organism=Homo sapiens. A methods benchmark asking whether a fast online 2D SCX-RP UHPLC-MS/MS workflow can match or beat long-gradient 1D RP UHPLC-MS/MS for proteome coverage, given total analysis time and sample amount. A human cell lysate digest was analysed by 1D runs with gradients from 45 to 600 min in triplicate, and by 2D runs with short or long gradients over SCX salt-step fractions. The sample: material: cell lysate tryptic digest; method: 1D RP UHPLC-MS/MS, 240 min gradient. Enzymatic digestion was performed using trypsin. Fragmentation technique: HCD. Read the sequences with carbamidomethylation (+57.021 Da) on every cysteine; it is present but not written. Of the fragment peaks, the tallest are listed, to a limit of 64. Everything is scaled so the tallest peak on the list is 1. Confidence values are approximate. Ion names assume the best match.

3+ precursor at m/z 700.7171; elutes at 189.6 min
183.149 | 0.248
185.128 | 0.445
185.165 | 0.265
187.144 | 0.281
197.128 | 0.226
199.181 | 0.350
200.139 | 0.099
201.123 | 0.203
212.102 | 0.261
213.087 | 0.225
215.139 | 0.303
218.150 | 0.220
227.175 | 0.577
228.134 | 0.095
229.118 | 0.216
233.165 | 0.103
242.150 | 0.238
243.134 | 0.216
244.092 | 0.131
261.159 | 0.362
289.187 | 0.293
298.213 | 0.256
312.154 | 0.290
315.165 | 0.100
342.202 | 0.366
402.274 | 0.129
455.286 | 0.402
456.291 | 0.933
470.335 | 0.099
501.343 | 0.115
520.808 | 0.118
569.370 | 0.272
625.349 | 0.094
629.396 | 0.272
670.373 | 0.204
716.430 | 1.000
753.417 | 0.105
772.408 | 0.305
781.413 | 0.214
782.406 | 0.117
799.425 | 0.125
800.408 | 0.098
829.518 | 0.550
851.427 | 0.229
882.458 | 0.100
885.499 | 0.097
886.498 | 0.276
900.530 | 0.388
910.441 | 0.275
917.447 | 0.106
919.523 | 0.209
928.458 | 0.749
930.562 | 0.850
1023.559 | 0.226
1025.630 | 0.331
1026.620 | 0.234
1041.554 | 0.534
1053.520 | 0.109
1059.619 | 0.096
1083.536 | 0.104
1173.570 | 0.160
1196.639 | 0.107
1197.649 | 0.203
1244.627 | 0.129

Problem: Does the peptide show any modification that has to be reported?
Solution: Yes: deamidation on Q10.

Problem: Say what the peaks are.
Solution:
  716.430 y7
  930.562 y9
  928.458 b8
  829.518 y8
  1041.554 b9
  215.139 a2
  289.187 y3
  910.441 b8-18
  629.396 y6
  218.150 y2
  243.134 b2
  781.413 b7-18
  670.373 b6
  201.123 y2-17
  402.274 y4
  799.425 b7
  782.406 b7-17
  501.343 y5
  315.165 int. SQV
  200.139 y2-18
  800.408 b14(2+)
  1059.619 y10

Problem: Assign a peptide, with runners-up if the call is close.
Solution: ELAKVEEEIQ(deam)TLSQVLAAK (good, 90%) or ELAKVEEEIQTLSQVLAAK selected as M+1 (speculative, 10%)
The extra dalton could be deamidation or an isotope peak.

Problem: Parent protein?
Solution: Tumor protein D52 (TPD52, P55327), residues 82 to 100.